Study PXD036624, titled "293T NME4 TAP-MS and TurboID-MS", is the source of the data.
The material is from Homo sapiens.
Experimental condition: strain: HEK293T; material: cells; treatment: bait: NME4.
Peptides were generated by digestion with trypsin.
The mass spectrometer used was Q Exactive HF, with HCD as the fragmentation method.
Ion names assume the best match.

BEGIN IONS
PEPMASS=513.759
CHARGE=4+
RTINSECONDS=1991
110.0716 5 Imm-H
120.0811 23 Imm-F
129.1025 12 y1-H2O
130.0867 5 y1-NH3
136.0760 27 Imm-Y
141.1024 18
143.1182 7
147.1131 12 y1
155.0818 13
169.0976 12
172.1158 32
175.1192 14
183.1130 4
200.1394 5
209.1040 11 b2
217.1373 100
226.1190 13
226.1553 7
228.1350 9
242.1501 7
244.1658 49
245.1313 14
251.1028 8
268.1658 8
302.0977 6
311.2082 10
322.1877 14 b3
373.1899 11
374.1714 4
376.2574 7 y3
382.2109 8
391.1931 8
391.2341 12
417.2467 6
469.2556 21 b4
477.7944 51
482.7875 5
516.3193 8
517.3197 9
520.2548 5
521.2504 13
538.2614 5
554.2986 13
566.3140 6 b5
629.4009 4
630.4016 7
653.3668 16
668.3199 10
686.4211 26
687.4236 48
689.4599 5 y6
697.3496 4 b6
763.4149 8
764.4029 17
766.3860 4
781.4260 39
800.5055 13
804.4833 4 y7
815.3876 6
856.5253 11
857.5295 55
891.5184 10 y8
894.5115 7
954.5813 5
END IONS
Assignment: AHIFPMADDYSDSLITKK
Assignment confidence: 99%
Other candidates: n/a
Modified residues: none
Monoisotopic mass: 2051.0034 Da
Intensity explained: 18%
Bond coverage: 10 of 17
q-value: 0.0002
Protein match: 5-aminolevulinate synthase, non-specific, mitochondrial (ALAS1, P13196)
Position in protein: 226-243
Protein's organism: Homo sapiens
Measured neutral mass: 2051.007 Da
Stretches of unproven order: A1-H2, A7-Y10, S13-I15, T16-K17
Probably co-isolated: MIQVYFPK, 2+, precursor 513.28. Ions: y2 244.17, b2 245.13, b3 373.19, y3 391.23, y4 554.30, y5 653.37, y6 781.43, y7 894.51